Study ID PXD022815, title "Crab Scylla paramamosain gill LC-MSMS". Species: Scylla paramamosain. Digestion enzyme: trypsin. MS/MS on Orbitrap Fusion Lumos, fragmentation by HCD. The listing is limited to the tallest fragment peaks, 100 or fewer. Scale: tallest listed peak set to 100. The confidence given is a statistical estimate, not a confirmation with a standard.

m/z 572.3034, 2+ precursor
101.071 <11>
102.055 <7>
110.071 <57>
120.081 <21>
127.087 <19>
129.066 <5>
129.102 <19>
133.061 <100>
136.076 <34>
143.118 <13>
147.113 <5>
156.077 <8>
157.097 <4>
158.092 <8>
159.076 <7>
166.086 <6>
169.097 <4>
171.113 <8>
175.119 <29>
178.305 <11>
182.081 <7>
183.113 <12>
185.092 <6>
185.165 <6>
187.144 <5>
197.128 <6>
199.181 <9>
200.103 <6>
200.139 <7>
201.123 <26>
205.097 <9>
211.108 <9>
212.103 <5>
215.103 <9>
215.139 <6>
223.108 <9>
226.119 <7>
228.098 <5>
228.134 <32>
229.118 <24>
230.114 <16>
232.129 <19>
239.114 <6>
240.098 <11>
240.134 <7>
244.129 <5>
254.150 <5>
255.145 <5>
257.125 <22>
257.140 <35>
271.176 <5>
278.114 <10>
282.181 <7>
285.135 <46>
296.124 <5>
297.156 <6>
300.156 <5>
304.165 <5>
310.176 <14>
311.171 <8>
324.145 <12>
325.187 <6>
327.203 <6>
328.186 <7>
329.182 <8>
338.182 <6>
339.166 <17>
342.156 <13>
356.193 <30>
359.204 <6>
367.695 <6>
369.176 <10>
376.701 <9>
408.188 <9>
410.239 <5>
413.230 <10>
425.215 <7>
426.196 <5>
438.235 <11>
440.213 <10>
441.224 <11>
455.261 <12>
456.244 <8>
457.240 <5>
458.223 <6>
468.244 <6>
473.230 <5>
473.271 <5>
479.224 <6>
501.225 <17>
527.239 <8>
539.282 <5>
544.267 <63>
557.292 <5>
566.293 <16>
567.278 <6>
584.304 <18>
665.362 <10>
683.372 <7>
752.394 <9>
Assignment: EVVQQVSAAVN
Match confidence: 99%
Monoisotopic mass: 1142.5932 Da; Mass error: -0.8 ppm; Matched intensity: 31%; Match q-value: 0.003; Measured neutral mass: 1142.592 Da; Cleavage: one end was not made by the enzyme
Interpreted peaks: Imm-Q 101.071; a1 102.055; y1 133.061; a2 201.123; b2-H2O 211.108; internal-SAA-H2O 212.103; y2-NH3 215.103; b2 229.118; internal-SAA 230.114; y2 232.129; b3-H2O 310.176; internal-VVQ 327.203; b3 328.186; internal-VSAA 329.182; y4-H2O 356.193; b4-H2O 438.235; internal-VVQQ 455.261; b4 456.244; b5-H2O 566.293; b5-NH3 567.278; b5 584.304; b6-H2O 665.362; b6 683.372; b7-H2O 752.394